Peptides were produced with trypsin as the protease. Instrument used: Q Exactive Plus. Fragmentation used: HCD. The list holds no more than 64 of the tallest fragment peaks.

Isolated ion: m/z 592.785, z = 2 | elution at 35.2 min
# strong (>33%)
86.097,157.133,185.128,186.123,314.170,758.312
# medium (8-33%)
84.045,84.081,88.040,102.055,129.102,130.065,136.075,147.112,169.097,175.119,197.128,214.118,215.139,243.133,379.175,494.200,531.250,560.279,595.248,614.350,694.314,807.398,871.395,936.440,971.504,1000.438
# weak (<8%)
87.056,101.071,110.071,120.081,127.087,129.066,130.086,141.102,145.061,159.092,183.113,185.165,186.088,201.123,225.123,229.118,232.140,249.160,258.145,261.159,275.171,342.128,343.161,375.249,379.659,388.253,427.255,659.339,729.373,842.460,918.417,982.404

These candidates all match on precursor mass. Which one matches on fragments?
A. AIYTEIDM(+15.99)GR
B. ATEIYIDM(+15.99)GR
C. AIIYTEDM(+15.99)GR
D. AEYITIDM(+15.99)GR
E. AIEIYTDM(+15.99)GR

The answer is E. Totals of matched b and y ions: 6 for A, 4 for B, 6 for C, 4 for D and 12 for E.

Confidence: high, 99%
Matched peaks:
y1	175.119
y2	232.140
y3	379.175
y4	494.200
y5	595.248
y6	758.312
y6 2+	379.659
y7	871.395
y8	1000.438
b2	185.128
b3	314.170
b4	427.255
y5-CH4SO	531.250
y6-CH4SO	694.314
y7-CH4SO	807.398
y8-CH4SO	936.440
a2	157.133
int(IE-CO)	215.139
int(IE-H2O)	225.123
int(IE)	243.133
immonium E-H2O	84.045
immonium L/I	86.097
immonium D	88.040
immonium E	102.055
immonium Y	136.075